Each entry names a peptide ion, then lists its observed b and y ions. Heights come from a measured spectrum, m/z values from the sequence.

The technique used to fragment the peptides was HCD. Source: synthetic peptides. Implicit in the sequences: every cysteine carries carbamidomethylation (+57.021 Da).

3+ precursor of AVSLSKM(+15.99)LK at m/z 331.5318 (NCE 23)
147.113 (5) = y1
171.113 (12) = b2
258.145 (1) = b3
260.197 (2) = y2
311.683 (8) = y5++
368.225 (12) = y6++
407.232 (4) = y3
411.741 (100) = y7++
461.276 (27) = y8++
535.327 (5) = y4
622.359 (45) = y5
735.443 (6) = y6
822.475 (3) = y7

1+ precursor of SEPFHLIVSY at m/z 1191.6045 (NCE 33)
217.082 (2) = b2
314.135 (4) = b3
461.203 (3) = b4
598.262 (60) = b5
711.346 (100) = b6
731.409 (9) = y6
824.430 (60) = b7
878.477 (2) = y7
923.499 (25) = b8
975.530 (8) = y8
1010.531 (6) = b9

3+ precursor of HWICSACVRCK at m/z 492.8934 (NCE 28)
147.113 (20) = y1
281.660 (4) = y4++
299.134 (6) = b4++
324.146 (48) = b2
361.675 (11) = y5++
397.194 (6) = y6++
437.230 (17) = b3
440.710 (7) = y7++
463.245 (15) = y3
520.725 (44) = y8++
562.313 (20) = y4
577.267 (100) = y9++
597.260 (7) = b4
670.307 (100) = y10++
684.292 (16) = b5
722.344 (53) = y5
755.329 (7) = b6
793.381 (18) = y6
880.413 (26) = y7
1040.443 (25) = y8

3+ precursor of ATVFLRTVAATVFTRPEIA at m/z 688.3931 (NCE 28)
173.092 (6) = b2
203.139 (4) = y2
417.229 (2) = y7++
419.229 (2) = b4
429.234 (8) = y4
466.764 (2) = y8++
480.287 (10) = b9++
515.806 (4) = b10++
566.330 (10) = b11++
585.336 (11) = y5
686.383 (37) = y6
688.383 (60) = y13++
789.462 (3) = b7
817.972 (20) = b15++
822.975 (6) = y15++
833.452 (100) = y7
888.530 (11) = b8
896.509 (15) = y16++
931.020 (24) = b17++
932.520 (20) = y8
946.044 (10) = y17++
959.567 (9) = b9
987.562 (8) = b18++
1030.604 (16) = b10
1033.568 (11) = y9
1104.605 (3) = y10
1131.652 (17) = b11
1175.642 (3) = y11
1230.720 (8) = b12

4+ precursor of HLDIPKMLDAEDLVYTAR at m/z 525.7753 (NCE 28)
175.119 (6) = y1
246.156 (5) = y2
251.150 (9) = b2
255.637 (9) = y4++
305.171 (4) = y5++
347.204 (21) = y3
366.177 (5) = b3
418.228 (1) = b7++
474.770 (3) = b8++
479.261 (19) = b4
510.267 (100) = y4
532.284 (6) = b9++
567.802 (6) = b10++
576.314 (1) = b5
609.336 (29) = y5
632.324 (8) = b11++
633.322 (4) = y11++
689.837 (83) = b12++
704.409 (2) = b6
722.420 (4) = y6
746.379 (14) = b13++
795.913 (2) = b14++
837.446 (2) = y7
948.534 (1) = b8
1063.560 (1) = b9
1378.667 (1) = b12

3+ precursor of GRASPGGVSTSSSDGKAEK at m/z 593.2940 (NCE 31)
147.113 (9) = y1
214.130 (1) = b2
263.640 (2) = b6++
266.658 (2) = y5++
276.155 (3) = y2
285.167 (1) = b3
292.151 (17) = b7++
324.172 (1) = y6++
341.685 (34) = b8++
347.193 (9) = y3
367.688 (5) = y7++
372.199 (11) = b4
385.201 (27) = b9++
411.204 (10) = y8++
435.725 (2) = b10++
454.720 (21) = y9++
469.252 (1) = b5
475.287 (2) = y4
479.241 (1) = b11++
505.243 (19) = y10++
526.273 (9) = b6
532.309 (19) = y5
548.759 (31) = y11++
566.273 (1) = b13++
583.295 (100) = b7
598.294 (2) = y12++
626.804 (1) = y13++
647.336 (15) = y6
682.363 (76) = b8
703.842 (2) = y15++
716.345 (3) = b16++
734.368 (32) = y7
747.358 (1) = y16++
751.863 (3) = b17++
769.395 (26) = b9
782.876 (1) = y17++
816.385 (8) = b18++
821.400 (48) = y8
870.443 (9) = b10
908.432 (53) = y9
957.475 (4) = b11
1009.480 (25) = y10
1096.512 (26) = y11
1131.539 (1) = b13
1195.580 (1) = y12
1246.566 (1) = b14
1303.587 (1) = b15

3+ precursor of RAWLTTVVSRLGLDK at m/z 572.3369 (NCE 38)
147.113 (100) = y1
262.140 (28) = y2
414.225 (14) = b3
444.269 (11) = y8++
527.309 (35) = b4
544.327 (12) = y10++
585.841 (12) = b10++
628.357 (15) = b5
727.436 (18) = b13++
729.404 (35) = b6
784.949 (49) = b14++
788.462 (38) = y7
828.473 (16) = b7
887.531 (45) = y8
986.599 (15) = y9
1087.647 (12) = y10

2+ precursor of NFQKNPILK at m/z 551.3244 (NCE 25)
147.113 (76) = y1
260.197 (88) = y2
262.119 (50) = b2
316.661 (1) = b5++
356.739 (1) = y6++
365.188 (28) = b6++
373.281 (4) = y3
390.177 (41) = b3
420.769 (32) = y7++
421.730 (17) = b7++
470.334 (48) = y4
478.272 (8) = b8++
494.303 (100) = y8++
518.272 (12) = b4
584.377 (63) = y5
632.315 (37) = b5
712.472 (71) = y6
729.368 (2) = b6
840.530 (84) = y7
842.452 (38) = b7
955.536 (34) = b8
987.599 (2) = y8

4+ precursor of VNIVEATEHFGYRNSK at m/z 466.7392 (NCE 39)
147.113 (56) = y1
214.119 (61) = b2
234.145 (16) = y2
327.203 (12) = b3
348.188 (10) = y3
436.225 (14) = y7++
504.289 (12) = y4
504.754 (53) = y8++
619.799 (15) = y10++
655.318 (33) = y11++
667.352 (10) = y5
719.839 (20) = y12++
724.374 (85) = y6
769.373 (11) = y13++
871.442 (100) = y7
1008.501 (41) = y8
1137.544 (10) = y9
1238.591 (6) = y10

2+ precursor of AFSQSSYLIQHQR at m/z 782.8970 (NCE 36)
175.119 (28) = y1
219.113 (56) = b2
303.178 (17) = y2
306.145 (9) = b3
440.236 (41) = y3
568.295 (65) = y4
681.379 (60) = y5
794.463 (61) = y6
957.526 (47) = y7
1044.558 (70) = y8
1131.591 (100) = y9
1259.649 (18) = y10
1346.681 (34) = y11